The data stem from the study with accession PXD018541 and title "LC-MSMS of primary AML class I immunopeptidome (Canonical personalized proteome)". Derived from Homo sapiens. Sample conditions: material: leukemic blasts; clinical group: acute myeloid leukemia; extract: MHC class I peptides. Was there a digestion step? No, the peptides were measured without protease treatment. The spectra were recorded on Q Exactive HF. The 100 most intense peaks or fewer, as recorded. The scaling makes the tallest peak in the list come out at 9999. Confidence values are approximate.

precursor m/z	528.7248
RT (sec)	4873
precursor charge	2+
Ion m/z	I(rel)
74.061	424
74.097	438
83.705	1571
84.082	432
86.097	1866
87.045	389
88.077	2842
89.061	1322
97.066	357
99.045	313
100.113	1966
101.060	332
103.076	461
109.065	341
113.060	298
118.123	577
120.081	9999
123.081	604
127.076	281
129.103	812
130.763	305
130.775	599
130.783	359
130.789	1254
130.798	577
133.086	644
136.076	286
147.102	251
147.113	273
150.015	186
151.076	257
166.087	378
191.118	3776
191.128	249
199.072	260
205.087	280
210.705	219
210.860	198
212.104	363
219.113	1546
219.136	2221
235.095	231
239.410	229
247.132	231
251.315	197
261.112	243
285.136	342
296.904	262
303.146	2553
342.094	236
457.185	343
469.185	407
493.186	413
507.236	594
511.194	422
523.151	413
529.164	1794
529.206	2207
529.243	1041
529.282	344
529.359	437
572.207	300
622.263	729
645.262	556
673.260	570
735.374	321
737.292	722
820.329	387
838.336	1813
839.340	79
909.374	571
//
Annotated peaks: 166.087 (y1), 303.146 (y2), 507.236 (y4), 622.263 (y5), 737.292 (y6), 838.336 (y7), 909.374 (y8), 219.113 (b2), 285.136 (y2-H2O), 820.329 (y7-H2O), 191.118 (a2), 457.185 (int. DGFH), 74.061 (immonium T), 120.081 (immonium F), 839.340 (y7 iso1)
Rank 1: FATDDGFHF [99%]
Modified residues: none
Monoisotopic mass: 1055.4349 Da
Precursor mass error: +0.2 ppm
Protein match: Integrin beta-2 (ITGB2, P05107)
Residues: 261-269
Taxon: Homo sapiens
Neutral mass: 1055.435 Da
Stretches of unproven order: G6-F7